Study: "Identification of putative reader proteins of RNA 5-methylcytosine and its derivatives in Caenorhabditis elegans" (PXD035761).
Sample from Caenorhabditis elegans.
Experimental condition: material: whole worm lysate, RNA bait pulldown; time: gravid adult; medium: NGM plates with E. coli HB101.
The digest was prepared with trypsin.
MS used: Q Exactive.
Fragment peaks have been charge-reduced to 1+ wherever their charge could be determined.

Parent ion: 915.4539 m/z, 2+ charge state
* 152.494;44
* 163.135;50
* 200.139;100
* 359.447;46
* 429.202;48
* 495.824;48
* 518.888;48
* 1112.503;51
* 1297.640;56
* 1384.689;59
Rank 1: NIFASGKTEYTVSEQR (prob. 60%)
Neutral mass: 1828.893 Da
Interpreted peaks: 1112.503: y9, 1297.640: y11, 1384.689: y12, 200.139: a2